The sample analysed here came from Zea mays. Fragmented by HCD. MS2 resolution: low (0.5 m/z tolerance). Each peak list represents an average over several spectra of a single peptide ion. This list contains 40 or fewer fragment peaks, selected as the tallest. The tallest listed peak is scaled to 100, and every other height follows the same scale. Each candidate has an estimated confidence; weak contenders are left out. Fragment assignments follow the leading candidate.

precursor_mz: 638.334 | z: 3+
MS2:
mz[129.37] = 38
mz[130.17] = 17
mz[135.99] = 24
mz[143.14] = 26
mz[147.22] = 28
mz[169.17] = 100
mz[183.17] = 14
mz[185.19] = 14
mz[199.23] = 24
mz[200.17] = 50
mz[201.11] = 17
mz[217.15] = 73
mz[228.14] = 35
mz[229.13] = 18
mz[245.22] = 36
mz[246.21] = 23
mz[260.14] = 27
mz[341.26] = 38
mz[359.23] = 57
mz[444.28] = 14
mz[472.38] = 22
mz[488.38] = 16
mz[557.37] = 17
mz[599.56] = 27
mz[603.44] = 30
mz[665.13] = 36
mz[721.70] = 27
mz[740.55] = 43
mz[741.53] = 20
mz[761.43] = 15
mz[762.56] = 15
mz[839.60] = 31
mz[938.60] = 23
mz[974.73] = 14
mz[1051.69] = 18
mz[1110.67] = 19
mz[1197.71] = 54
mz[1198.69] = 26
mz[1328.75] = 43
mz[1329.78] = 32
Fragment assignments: {"147.22": "y1", "217.15": "a2", "245.22": "b2", "260.14": "y2", "341.26": "b3-H2O", "359.23": "b3", "472.38": "b4", "488.38": "y4", "557.37": "y15+++ or a5", "599.56": "y11++", "603.44": "y5", "665.13": "y12++", "721.70": "y13++", "740.55": "y6", "741.53": "y6 M+1", "839.60": "y7", "938.60": "y8", "1110.67": "y10", "1197.71": "y11", "1198.69": "y11 M+1", "1328.75": "y12", "1329.78": "y12 M+1"}
Peptide call: IMNLIMSGDVVHDDLLK (99%)
Formula: C83H141N21O26S2